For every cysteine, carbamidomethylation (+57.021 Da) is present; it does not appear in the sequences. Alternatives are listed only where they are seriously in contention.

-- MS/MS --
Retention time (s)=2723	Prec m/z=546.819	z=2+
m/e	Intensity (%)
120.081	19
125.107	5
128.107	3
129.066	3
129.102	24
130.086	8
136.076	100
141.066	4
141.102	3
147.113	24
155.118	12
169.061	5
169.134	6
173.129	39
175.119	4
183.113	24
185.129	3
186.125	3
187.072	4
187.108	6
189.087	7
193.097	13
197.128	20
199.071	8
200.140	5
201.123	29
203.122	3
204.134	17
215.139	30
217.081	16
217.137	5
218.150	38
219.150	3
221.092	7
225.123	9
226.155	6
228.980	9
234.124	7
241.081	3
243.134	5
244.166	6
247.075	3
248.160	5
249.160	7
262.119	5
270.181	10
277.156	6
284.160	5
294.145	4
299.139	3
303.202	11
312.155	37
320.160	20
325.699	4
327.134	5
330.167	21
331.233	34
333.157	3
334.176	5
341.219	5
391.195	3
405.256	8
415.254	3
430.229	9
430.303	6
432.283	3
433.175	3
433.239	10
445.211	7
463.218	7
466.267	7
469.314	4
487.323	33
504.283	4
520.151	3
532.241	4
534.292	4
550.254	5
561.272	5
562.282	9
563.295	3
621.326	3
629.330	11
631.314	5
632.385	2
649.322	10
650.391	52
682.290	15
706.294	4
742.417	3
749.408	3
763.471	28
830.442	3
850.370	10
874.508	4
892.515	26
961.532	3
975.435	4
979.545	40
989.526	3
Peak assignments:
147.113 → y1 +K
218.150 → y2 +A
331.233 → y3 +I
430.303 → y4 +V
487.323 → y5 +G
244.166 → y5^2
650.391 → y6 +Y
325.699 → y6^2
763.471 → y7 +I
892.515 → y8 +E
979.545 → y9 +S
201.123 → b2 +LS
330.167 → b3 +E
129.102 → y1-18
130.086 → y1-17
200.140 → y2-18
874.508 → y8-18
961.532 → y9-18
183.113 → b2-18
312.155 → b3-18
173.129 → a2
185.129 → internal-IA
189.087 → internal-SE-28
193.097 → internal-YG-28
199.071 → internal-SE-18
215.139 → internal-EI-28
217.081 → internal-SE
221.092 → internal-YG
225.123 → internal-EI-18
243.134 → internal-EI
249.160 → internal-IY-28
270.181 → internal-GVI
277.156 → internal-IY
320.160 → internal-YGV
334.176 → internal-IYG
341.219 → internal-GVIA
463.218 → internal-EIYG
136.076 → Y immonium
219.150 → y2 M+1
Proposed peptide: LSEIYGVIAK (prob. 99%)
Modified residues: none
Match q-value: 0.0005

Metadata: Conditions of this sample: organism: Metallosphaera javensis and Candidatus Micrarchaeota ARM-1; material: whole cells; treatment: co-culture with symbiont ARM-1. Protease for the digest: trypsin. Fragment spectra were generated by HCD and measured on Orbitrap Exploris 480.